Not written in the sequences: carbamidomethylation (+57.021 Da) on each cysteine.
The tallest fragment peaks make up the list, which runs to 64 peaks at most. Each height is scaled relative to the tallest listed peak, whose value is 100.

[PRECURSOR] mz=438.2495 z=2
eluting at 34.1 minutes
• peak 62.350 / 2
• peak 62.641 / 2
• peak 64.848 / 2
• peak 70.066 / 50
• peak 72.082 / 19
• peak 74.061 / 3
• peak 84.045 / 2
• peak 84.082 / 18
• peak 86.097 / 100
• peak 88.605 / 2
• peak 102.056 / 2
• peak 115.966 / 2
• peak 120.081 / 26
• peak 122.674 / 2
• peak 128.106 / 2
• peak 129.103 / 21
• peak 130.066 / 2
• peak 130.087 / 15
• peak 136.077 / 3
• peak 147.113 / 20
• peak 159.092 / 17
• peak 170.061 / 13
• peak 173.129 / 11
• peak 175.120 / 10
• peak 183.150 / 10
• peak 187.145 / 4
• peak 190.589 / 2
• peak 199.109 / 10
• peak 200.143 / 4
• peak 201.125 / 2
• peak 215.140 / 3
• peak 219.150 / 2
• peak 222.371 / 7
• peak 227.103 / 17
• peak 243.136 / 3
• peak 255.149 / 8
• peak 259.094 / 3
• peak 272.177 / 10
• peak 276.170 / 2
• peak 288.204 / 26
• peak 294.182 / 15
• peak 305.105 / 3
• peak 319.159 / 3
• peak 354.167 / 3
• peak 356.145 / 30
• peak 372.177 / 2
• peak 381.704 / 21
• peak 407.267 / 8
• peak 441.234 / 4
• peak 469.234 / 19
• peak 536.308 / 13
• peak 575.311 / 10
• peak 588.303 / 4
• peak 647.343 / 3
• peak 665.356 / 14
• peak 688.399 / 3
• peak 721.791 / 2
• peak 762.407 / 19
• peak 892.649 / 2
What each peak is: 147.11 y1, 294.18 y2, 407.27 y3, 536.31 y4, 665.36 y5, 762.41 y6, 381.70 y6^2, 469.23 b4, 129.10 y1-H2O, 130.09 y1-NH3, 276.17 y2-H2O, 647.34 y5-H2O, 183.15 a2, 441.23 a4, 199.11 internal PE-CO, 215.14 internal EL-CO, 227.10 internal PE, 243.14 internal EL, 259.09 internal EE, 354.17 internal EEL-H2O, 356.15 internal PEE, 372.18 internal EEL, 70.07 imm P, 84.05 imm E-H2O, 84.08 imm K-NH3, 86.10 imm L/I, 102.06 imm E, 120.08 imm F
Matches:
1. LPEELFK (confidence 0.99)
Mods: none
Chemical formula: C42H66N8O12
Calculated mass: 874.4800 Da
Mass error: +5.1 ppm
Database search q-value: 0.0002
Protein match: ATP-dependent RNA helicase (SMACR_00881, A0A8S8ZN63)
Location: 510-516
Taxon: Sordaria macrospora
Residues the ladder does not order: none

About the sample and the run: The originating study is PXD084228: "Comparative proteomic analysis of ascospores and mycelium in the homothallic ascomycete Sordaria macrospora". The sample material stems from Sordaria macrospora. Recorded for this sample: genotype: wild type; medium: SWG medium. Proteolytic enzyme: trypsin. The instrument was Q Exactive HF, and the fragmentation method was HCD.